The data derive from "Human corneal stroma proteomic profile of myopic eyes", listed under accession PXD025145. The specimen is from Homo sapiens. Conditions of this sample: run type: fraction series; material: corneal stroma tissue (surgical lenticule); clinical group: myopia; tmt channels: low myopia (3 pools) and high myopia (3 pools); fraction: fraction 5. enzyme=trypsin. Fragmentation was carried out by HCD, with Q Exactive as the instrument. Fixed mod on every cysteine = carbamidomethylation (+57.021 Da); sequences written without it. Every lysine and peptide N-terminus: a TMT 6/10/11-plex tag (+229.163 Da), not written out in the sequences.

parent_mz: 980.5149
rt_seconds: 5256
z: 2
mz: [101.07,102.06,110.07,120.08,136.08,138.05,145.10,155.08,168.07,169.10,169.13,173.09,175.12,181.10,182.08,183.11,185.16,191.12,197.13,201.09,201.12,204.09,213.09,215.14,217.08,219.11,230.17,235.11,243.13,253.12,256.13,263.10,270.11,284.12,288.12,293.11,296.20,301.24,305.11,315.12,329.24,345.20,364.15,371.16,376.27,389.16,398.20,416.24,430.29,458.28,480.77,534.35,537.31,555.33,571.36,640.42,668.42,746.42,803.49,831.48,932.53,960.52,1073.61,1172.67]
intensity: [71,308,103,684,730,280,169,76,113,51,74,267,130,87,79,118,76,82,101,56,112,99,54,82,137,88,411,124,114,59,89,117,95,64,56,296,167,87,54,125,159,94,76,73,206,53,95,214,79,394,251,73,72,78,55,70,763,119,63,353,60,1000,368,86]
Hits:
#1 VEPLYELVTATDFAY - 99%
Chemical formula: C90[13C]4H139N16[15N]O28; Calculated mass: 1959.0080 Da; Precursor error: +3.7 ppm; Share of listed intensity explained: 72%; Bonds covered: 10 of 14; Species: Homo sapiens; Cleavage: one end was not made by the enzyme; Residues the ladder does not order: T9-F13
Fragment ions: [(182.08, "y1"), (253.12, "y2"), (329.24, "b1"), (458.28, "b2"), (555.33, "b3"), (668.42, "b4"), (831.48, "b5"), (960.52, "b6"), (1073.61, "b7"), (1172.67, "b8"), (235.11, "y2-H2O"), (301.24, "a1"), (430.29, "a2"), (640.42, "a4"), (803.49, "a5"), (932.53, "a6"), (145.10, "internal-TA-CO"), (155.08, "internal-TA-H2O"), (173.09, "internal-TA"), (183.11, "internal-VT-H2O"), (191.12, "internal-FA-CO"), (201.12, "internal-VT"), (215.14, "internal-EL-CO"), (217.08, "internal-TD"), (219.11, "internal-FA"), (243.13, "internal-EL"), (263.10, "internal-DF"), (270.11, "internal-ATD-H2O"), (288.12, "internal-ATD"), (293.11, "internal-YE"), (364.15, "internal-TDF"), (102.06, "Imm-E"), (120.08, "Imm-F"), (136.08, "Imm-Y"), (230.17, "whole tag")]